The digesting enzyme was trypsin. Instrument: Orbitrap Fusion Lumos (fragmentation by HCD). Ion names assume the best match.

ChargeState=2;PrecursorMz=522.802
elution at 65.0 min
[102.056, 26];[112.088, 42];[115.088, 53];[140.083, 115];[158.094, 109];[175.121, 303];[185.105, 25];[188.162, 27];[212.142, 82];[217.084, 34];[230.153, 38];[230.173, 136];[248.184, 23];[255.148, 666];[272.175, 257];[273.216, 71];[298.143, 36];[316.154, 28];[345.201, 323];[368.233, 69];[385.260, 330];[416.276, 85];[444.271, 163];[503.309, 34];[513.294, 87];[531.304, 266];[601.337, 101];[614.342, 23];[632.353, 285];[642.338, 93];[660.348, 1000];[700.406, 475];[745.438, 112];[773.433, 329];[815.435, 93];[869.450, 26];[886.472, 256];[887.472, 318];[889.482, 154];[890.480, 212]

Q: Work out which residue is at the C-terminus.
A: Arginine, i.e. R.

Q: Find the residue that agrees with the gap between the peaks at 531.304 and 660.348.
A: With a residue mass of 129.043, glutamate (E) matches the gap of 129.044.

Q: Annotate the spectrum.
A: y1 = 175.121, y2 = 272.175, y3 = 385.260, y5 = 601.337, y6 = 700.406, b1 = 345.201, b2 = 444.271, b3 = 531.304, b4 = 660.348, b5 = 773.433, y1-NH3 = 158.094, y2-NH3 = 255.148, y3-NH3 = 368.233, b3-H2O = 513.294, b4-H2O = 642.338, a2 = 416.276, a3 = 503.309, a4 = 632.353, a5 = 745.438, int(SE) = 217.084, int(VSE-H2O) = 298.143, int(VSE) = 316.154, imm E = 102.056, imm R-NH3 = 112.088, tag ion = 230.173

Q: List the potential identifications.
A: [+229.1629]-DVSELPR
Confidence: very high